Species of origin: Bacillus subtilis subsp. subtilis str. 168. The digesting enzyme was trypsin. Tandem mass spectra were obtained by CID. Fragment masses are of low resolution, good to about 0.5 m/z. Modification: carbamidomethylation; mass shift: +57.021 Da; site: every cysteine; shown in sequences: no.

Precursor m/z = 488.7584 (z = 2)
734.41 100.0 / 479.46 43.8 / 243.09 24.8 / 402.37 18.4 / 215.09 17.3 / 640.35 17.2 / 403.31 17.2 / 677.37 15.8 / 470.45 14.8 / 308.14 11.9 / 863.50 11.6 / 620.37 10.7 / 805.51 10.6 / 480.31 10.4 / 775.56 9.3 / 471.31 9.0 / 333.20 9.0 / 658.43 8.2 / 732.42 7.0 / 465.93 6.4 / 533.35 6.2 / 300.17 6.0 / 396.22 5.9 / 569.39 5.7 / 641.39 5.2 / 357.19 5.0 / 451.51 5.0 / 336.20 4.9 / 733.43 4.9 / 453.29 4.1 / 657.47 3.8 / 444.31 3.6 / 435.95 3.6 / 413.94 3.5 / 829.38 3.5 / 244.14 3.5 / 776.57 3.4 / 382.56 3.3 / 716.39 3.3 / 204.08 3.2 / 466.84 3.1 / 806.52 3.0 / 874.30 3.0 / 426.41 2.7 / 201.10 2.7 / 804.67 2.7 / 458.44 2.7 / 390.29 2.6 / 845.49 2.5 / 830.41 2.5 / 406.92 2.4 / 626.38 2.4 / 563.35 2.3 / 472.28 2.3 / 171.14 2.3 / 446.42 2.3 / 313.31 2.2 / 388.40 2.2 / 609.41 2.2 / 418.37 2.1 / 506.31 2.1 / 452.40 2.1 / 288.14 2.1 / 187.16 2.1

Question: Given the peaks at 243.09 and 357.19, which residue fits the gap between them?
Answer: The difference is 114.10, which corresponds to asparagine (N), residue mass 114.04.

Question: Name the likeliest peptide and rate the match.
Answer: LENSSIWK
Confidence: confident, 99%

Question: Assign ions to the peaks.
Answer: 215.09 a2, 243.09 b2, 333.20 y2, 357.19 b3, 444.31 b4, 446.42 y3, 479.46 precursor-H2O++, 533.35 y4, 620.37 y5, 626.38 b6-H2O, 716.39 y6-H2O, 734.41 y6, 845.49 y7-H2O, 863.50 y7

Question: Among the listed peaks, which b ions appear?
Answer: b2, b3 and b4.

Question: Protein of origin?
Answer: Iron(3+)-hydroxamate-binding protein YxeB (yxeB, P54941), residues 268 to 275.

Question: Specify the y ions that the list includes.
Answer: y2, y3, y4, y5, y6 and y7.